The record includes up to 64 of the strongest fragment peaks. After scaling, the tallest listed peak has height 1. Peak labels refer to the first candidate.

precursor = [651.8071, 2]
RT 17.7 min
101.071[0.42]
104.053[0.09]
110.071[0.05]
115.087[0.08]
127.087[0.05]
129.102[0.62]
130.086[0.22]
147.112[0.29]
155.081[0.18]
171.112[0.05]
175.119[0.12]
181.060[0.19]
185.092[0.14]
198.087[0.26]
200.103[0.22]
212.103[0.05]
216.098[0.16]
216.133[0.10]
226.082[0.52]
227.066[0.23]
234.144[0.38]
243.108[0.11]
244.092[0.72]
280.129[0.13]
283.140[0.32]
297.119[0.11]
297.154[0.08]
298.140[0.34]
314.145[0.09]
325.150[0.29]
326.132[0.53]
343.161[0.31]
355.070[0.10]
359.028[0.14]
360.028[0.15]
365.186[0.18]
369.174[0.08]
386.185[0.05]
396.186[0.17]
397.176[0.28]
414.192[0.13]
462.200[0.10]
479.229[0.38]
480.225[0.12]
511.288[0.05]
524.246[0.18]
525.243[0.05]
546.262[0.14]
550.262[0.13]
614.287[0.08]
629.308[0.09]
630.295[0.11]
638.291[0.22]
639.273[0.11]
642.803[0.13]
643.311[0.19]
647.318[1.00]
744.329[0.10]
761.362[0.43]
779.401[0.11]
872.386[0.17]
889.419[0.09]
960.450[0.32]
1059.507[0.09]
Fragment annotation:
147.112: y1 +K
234.144: y2 +S
365.186: y3 +M
479.229: y4 +N
550.262: y5 +A
647.318: y6 +P
761.362: y7 +N
889.419: y8 +Q
960.450: y9 +A
244.092: b2 +QD
343.161: b3 +V
414.192: b4 +A
129.102: y1-H2O
130.086: y1-NH3
216.133: y2-H2O
462.200: y4-NH3
629.308: y6-H2O
630.295: y6-NH3
744.329: y7-NH3
872.386: y8-NH3
226.082: b2-H2O
227.066: b2-NH3
325.150: b3-H2O
326.132: b3-NH3
396.186: b4-H2O
397.176: b4-NH3
524.246: b5-H2O
638.291: b6-H2O
639.273: b6-NH3
101.071: a1
216.098: a2
642.803: prec-H2O(2+)
171.112: VA internal
200.103: AQ internal
212.103: NP internal
243.108: QN internal
283.140: NPA internal
314.145: AQN internal
104.053: M immonium
643.311: prec-H2O(2+) iso1
Best hit: QDVAQNPANMSK [99%]
Formula: C52H87N17O20S; Monoisotopic mass: 1301.6034 Da; Mass error: -2.9 ppm; Explained intensity: 78%; Bond coverage: 10 of 11; Residues whose order the peaks leave open: Q1-D2

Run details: The analysed material came from Homo sapiens. Sample details: material: lung tissue; clinical group: adjacent non-tumor lung; method: label-free LC-MS/MS, Q Exactive, basic reversed-phase fractionation; fraction: bRPLC fraction 12. Fragmentation used: HCD.